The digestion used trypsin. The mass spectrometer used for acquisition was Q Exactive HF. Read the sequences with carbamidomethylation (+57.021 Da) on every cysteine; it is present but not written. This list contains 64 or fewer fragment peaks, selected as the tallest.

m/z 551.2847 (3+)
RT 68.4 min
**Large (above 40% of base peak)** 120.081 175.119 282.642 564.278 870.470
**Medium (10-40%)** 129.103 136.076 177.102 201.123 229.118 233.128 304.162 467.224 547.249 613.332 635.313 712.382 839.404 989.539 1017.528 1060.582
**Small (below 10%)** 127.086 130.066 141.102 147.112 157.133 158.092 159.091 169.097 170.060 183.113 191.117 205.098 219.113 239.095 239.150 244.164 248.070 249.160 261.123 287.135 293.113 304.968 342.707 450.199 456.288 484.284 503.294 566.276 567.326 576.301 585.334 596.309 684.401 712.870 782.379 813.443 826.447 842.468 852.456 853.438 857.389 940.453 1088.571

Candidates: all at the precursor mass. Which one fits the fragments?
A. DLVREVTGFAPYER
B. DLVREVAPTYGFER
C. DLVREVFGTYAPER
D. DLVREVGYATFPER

(A)
Matching the b and y ions to the spectrum gives 16 for A, 7 for B, 9 for C and 7 for D.

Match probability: 99%
Marked peaks: [(120.081, "immonium F"), (564.278, "y4"), (870.470, "b8"), (282.642, "y4(2+)"), (175.119, "y1"), (201.123, "a2"), (635.313, "y5"), (467.224, "y3"), (136.076, "immonium Y"), (989.539, "a9"), (1017.528, "b9"), (839.404, "y7"), (233.128, "int PY-CO"), (613.332, "b5"), (547.249, "y4-NH3"), (1060.582, "a10"), (229.118, "b2"), (304.162, "y2"), (177.102, "int GF-CO"), (261.123, "int PY"), (842.468, "a8"), (484.284, "b4"), (585.334, "a5"), (141.102, "int AP-CO"), (205.098, "int GF"), (940.453, "y8"), (813.443, "b7"), (169.097, "int AP"), (450.199, "y3-NH3"), (782.379, "y6"), (852.456, "b8-H2O"), (1088.571, "b10"), (158.092, "y1-NH3"), (287.135, "y2-NH3"), (191.117, "int FA-CO"), (853.438, "b8-NH3"), (293.113, "int YE"), (596.309, "b5-NH3"), (219.113, "int FA")]